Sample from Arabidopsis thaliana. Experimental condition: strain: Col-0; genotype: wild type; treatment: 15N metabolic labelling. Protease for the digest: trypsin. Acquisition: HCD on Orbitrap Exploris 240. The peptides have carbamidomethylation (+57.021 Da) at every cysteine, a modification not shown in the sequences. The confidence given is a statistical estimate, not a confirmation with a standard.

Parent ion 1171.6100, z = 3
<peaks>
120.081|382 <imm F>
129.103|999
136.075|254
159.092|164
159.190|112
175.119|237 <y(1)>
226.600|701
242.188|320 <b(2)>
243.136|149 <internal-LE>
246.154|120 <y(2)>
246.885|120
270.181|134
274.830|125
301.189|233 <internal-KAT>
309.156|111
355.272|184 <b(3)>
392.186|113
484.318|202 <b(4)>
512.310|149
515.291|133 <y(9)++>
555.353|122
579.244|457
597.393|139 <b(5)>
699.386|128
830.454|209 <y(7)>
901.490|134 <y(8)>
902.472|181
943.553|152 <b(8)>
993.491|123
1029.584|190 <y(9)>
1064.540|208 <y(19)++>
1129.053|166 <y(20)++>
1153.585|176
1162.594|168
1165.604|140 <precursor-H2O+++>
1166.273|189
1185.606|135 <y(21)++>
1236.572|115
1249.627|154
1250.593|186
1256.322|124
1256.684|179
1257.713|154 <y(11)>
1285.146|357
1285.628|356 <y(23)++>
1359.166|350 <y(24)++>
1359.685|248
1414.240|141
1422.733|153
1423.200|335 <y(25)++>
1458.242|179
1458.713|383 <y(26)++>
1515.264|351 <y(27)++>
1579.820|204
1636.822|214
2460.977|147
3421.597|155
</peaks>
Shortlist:
1. LKLELAQFAELEAFSQ[+0.9840]FSSDLDKATQNQLAR, 0.85
Formula: C156H246N40O52 | Bond coverage: 16 of 30 | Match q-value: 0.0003 | Source protein: ATP synthase subunit alpha, chloroplastic (atpA, P56757) | Taxon: Arabidopsis thaliana | Neutral mass: 3511.808 Da | Order taken from the database: L1-K2, A9-E10, A13-D20, L21-D22, T25-L29